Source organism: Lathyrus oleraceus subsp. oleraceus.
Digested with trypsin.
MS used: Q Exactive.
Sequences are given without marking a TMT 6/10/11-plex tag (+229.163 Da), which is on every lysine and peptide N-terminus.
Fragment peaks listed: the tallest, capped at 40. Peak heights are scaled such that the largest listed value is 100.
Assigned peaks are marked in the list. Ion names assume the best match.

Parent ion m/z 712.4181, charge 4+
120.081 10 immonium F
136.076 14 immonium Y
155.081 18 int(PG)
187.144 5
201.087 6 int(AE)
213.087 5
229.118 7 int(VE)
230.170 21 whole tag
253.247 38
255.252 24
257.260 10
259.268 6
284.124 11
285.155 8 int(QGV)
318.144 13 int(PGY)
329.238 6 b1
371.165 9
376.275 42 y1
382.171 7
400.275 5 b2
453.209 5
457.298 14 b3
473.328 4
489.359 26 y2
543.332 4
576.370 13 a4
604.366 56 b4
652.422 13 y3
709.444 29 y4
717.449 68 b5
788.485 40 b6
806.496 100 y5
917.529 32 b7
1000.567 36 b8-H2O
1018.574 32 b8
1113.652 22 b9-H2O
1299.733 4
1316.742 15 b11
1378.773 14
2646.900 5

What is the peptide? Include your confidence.
  VAGFIAETIQGVGGAVELVPGYLK (confidence 0.99)

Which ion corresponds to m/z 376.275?
m/z 376.275 is assigned as y1, that is, the last residue (K), charge 1+.

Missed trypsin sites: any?
None were missed.

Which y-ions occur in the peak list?
y1, y2, y3, y4 and y5.

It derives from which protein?
alanine--glyoxylate transaminase (KIW84_071404, A0A9D4VJC9, Pisum sativum), residues 258 to 281.